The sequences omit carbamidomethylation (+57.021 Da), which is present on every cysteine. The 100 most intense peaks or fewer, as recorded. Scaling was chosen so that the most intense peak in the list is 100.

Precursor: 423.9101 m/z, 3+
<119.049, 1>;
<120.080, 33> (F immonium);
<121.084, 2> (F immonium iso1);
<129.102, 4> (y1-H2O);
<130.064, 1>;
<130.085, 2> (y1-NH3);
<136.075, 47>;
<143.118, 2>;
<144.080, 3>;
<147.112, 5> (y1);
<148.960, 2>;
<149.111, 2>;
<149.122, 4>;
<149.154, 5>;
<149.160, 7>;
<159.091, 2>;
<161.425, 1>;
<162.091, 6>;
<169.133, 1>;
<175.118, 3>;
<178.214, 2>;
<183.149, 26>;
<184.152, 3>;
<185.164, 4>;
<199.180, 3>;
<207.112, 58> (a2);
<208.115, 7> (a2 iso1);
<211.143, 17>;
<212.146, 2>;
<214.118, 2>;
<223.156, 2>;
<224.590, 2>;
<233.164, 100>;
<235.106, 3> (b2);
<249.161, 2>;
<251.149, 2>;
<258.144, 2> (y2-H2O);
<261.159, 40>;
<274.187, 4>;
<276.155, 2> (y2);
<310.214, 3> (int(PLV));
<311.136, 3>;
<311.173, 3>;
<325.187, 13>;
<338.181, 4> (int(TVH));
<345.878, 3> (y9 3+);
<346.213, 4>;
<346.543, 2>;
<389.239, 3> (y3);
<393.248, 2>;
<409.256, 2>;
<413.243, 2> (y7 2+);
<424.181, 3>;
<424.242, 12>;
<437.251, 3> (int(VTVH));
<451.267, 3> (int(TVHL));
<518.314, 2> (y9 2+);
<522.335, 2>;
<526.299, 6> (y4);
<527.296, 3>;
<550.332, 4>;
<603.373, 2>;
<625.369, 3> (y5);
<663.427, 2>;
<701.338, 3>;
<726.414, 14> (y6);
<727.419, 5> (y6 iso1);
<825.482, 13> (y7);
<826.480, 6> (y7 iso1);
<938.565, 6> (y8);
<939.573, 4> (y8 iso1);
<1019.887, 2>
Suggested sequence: SFPLVTVHLEK [almost certain, 99%]
Modifications: none; Chemical formula: C60H96N14O16; Theoretical neutral mass: 1268.7129 Da; Explained intensity: 35%; Specificity: one end was not made by the enzyme; Residues the ladder does not order: S1-F2

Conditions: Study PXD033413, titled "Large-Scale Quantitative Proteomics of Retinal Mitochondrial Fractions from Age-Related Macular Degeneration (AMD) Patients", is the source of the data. The material is from Homo sapiens. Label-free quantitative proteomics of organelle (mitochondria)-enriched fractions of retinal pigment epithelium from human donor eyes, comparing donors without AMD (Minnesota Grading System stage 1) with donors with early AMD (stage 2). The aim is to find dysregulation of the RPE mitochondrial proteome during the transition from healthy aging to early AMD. Sample conditions: material: retinal pigment epithelium, organelle-enriched fraction; clinical group: early AMD (Minnesota Grading System stage 2). Cleavage enzyme: trypsin. Measured on Orbitrap Fusion Lumos.